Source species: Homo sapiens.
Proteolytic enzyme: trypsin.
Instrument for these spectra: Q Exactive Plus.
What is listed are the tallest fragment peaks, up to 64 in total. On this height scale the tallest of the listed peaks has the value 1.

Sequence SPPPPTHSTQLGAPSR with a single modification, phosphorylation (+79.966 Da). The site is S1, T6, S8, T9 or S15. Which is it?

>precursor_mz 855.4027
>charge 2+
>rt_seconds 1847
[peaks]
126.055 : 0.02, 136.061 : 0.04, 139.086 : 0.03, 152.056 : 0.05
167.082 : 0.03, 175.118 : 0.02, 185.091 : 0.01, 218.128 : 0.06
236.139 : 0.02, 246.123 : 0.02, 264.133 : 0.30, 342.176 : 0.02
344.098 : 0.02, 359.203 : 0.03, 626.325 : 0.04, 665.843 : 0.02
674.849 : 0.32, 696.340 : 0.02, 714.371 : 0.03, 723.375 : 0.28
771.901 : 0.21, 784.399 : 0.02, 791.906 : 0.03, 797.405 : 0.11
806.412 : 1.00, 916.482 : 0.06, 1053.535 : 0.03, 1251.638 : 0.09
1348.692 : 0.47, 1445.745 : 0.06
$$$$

What is seen for y(13)++ at 674.849, y(14)++ at 723.375 and y(13) at 1348.692 fits S1 and does not fit T6. It is S1, and not S8, that fits y(13)++ at 674.849, y(14)++ at 723.375 and y(13) at 1348.692. The evidence from y(13)++ at 674.849, y(14)++ at 723.375 and y(13) at 1348.692 fits S1 and not T9. The modification is located at S1, i.e. S(ph)PPPPTHSTQLGAPSR.

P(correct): 0.99
Fragment ions: b(2)-H3PO4 167.082 | y(1) 175.118 | int PS 185.091 | b(3)-H3PO4 264.133 | y(3)-NH3 342.176 | b(3)-H2O 344.098 | y(3) 359.203 | y(12)++ 626.325 | y(13)-H2O++ 665.843 | y(13)++ 674.849 | b(7)-H3PO4 696.340 | y(14)-H2O++ 714.371 | y(14)++ 723.375 | y(15)++ 771.901 | precursor-H3PO4++ 806.412 | y(9) 916.482 | y(10) 1053.535 | y(12) 1251.638 | y(13) 1348.692 | y(14) 1445.745